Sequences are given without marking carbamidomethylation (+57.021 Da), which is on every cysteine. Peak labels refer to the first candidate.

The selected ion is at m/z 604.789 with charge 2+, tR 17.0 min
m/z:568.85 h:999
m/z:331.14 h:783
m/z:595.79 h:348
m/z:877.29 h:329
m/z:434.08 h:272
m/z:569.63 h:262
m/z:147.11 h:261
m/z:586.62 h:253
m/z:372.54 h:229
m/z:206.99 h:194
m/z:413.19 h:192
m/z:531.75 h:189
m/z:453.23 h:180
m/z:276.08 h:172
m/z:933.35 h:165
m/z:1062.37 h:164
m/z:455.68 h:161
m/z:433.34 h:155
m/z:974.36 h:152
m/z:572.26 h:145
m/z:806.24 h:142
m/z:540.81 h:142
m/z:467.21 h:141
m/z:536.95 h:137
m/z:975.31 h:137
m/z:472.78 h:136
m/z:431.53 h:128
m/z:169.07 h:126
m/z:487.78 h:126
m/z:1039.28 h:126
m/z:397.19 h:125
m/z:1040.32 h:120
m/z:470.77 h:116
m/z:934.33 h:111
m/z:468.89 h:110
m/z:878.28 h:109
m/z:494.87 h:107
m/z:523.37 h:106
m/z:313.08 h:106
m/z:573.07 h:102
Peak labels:
147.11,y1 +K
276.08,y2 +E
413.19,y3 +H
974.36,y7
487.78,y7^2+
933.35,b7
467.21,b7^2+
1062.37,b8 +E
531.75,b8^2+
206.99,a2
595.79,parent-H2O^2+
934.33,b7 isotope
Ranking:
1. AYEERFHEK	98%
Chemical formula: C54H77N15O17; Matched intensity: 27%; Bond coverage: 4 of 8; Organism: Filifactor alocis; Neutral mass: 1207.563 Da

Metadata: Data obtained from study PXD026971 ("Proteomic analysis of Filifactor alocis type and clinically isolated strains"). Origin (species): Filifactor alocis. The study compares the whole proteomes of a Filifactor alocis reference strain and nine clinical oral isolates by label-free quantification, in triplicate cultures per strain. Strains carrying the RTX toxin gene ftxA are compared with strains lacking it. Recorded for this sample: material: cells; medium: fastidious anaerobe agar; time: 3 days; extract: tryptic digest (PreOmics iST). Digestion protease: trypsin. Acquisition: HCD on Orbitrap Fusion. The fragment scans are low resolution (about ±0.5 m/z).